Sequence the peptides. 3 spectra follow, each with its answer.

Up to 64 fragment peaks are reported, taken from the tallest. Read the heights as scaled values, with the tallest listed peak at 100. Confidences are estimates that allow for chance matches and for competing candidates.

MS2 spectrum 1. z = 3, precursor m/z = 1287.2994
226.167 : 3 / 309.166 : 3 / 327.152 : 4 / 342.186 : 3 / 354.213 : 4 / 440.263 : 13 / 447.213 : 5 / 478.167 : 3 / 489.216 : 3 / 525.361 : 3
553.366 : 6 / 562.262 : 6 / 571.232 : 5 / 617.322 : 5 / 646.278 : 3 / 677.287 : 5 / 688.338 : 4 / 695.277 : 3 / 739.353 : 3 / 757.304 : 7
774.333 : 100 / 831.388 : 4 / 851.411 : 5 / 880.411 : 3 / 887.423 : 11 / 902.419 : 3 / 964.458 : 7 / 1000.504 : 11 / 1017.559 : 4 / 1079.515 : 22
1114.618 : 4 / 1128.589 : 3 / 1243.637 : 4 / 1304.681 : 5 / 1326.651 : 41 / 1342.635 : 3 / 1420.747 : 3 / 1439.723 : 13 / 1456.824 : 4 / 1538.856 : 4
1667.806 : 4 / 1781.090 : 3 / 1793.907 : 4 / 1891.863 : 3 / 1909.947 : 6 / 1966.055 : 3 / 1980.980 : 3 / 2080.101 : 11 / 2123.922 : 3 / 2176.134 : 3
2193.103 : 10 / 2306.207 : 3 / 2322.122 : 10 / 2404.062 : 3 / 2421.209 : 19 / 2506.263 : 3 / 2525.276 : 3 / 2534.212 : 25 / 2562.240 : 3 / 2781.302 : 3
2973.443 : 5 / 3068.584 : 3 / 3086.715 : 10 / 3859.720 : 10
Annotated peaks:
| m/z | ion |
|---|---|
| 447.213 | y4 |
| 562.262 | y5 |
| 677.287 | y6 |
| 774.333 | y7 |
| 887.423 | y8 |
| 1000.504 | y9 |
| 1128.589 | y10 |
| 1326.651 | y12 |
| 1439.723 | y13 |
| 1538.856 | y14 |
| 1667.806 | y15 |
| 617.322 | b5 |
| 688.338 | b6 |
| 851.411 | b7 |
| 964.458 | b8 |
| 1079.515 | b9 |
| 1909.947 | b16 |
| 1980.980 | b17 |
| 2080.101 | b18 |
| 2193.103 | b19 |
| 2322.122 | b20 |
| 2421.209 | b21 |
| 2534.212 | b22 |
| 2973.443 | b26 |
| 3086.715 | b27 |
| 757.304 | y7-17 |
| 1891.863 | b16-18 |
| 2176.134 | b19-17 |
| 3068.584 | b27-18 |
| 354.213 | int. PQK |
Hits:
#1 KPDFEAYIDPQKQYADAVIEVLPTQLIPDDNEGK	very high

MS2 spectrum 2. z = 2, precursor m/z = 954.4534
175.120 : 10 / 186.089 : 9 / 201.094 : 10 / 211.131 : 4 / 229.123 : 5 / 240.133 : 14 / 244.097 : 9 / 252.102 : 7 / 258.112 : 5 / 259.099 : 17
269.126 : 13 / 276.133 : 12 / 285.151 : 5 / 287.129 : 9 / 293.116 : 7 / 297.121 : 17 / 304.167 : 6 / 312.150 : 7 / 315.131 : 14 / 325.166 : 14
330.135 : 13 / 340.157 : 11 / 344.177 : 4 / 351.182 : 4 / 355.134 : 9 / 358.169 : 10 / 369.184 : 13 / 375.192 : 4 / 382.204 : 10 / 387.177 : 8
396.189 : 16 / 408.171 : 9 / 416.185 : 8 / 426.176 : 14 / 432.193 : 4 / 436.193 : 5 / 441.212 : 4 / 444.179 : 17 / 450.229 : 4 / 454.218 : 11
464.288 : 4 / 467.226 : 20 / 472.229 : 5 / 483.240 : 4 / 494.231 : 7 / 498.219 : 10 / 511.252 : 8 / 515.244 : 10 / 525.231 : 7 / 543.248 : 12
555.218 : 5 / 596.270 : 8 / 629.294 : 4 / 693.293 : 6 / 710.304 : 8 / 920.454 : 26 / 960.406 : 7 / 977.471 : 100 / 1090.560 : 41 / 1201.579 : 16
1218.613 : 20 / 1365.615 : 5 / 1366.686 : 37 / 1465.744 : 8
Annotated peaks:
| m/z | ion |
|---|---|
| 175.120 | y1 |
| 304.167 | y2 |
| 467.226 | y3 |
| 596.270 | y4 |
| 710.304 | y5 |
| 920.454 | y7 |
| 977.471 | y8 |
| 1090.560 | y9 |
| 1218.613 | y10 |
| 186.089 | b3 |
| 315.131 | b4 |
| 444.179 | b5 |
| 543.248 | b6 |
| 693.293 | y5-17 |
| 1201.579 | y10-17 |
| 297.121 | b4-18 |
| 525.231 | b6-18 |
| 416.185 | a5 |
| 515.244 | a6 |
| 229.123 | int. EV |
| 244.097 | int. NE |
| 258.112 | int. GAE |
| 259.099 | int. EE |
| 276.133 | int. FQ |
| 293.116 | int. EY |
| 330.135 | int. AEE |
| 340.157 | int. EEV-18 |
| 358.169 | int. EEV |
Hits:
#1 GGAEEVFQLGPLNEYER	very high

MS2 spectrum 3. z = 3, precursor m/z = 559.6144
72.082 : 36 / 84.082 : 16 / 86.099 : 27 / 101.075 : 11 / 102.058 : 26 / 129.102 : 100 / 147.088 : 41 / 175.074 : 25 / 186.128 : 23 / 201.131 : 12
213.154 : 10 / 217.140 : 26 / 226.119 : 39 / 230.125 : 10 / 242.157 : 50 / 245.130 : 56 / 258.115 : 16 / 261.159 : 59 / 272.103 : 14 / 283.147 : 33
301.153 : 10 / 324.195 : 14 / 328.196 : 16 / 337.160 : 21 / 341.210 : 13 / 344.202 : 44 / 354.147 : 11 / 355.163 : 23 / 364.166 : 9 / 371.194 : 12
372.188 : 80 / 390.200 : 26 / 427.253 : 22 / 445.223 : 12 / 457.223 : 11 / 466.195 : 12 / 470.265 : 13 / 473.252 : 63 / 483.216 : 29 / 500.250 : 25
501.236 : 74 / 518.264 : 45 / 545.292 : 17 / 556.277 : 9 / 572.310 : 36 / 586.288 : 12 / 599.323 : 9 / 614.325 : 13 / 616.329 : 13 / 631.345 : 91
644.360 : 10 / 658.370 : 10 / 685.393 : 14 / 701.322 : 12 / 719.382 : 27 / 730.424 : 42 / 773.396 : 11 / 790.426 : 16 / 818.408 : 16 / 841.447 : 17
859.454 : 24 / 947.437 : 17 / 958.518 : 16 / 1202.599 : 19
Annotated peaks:
| m/z | ion |
|---|---|
| 261.159 | y2 |
| 390.200 | y3 |
| 518.264 | y4 |
| 631.345 | y5 |
| 730.424 | y6 |
| 859.454 | y7 |
| 958.518 | y8 |
| 1202.599 | y10 |
| 175.074 | b2 |
| 818.408 | b8 |
| 947.437 | b9 |
| 129.102 | y1-18 |
| 372.188 | y3-18 |
| 500.250 | y4-18 |
| 501.236 | y4-17 |
| 614.325 | y5-17 |
| 841.447 | y7-18 |
| 685.393 | y12-18^2 |
| 701.322 | b7-18 |
| 186.128 | int. GK |
| 245.130 | int. PF |
| 301.153 | int. DGK |
| 344.202 | int. PFV |
| 371.194 | int. LQE |
| 470.265 | int. EVLQ |
| 572.310 | int. PFVEV |
| 72.082 | immonium V |
| 84.082 | immonium K-17 |
| 86.099 | immonium L/I |
| 102.058 | immonium E |
Hits:
#1 SSDGKPFVEVLQENK	very high

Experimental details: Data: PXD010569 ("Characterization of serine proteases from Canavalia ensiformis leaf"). The sample comes from Canavalia ensiformis. Protease for the digest: trypsin. Measurements were performed with Q-Tof micro as the instrument.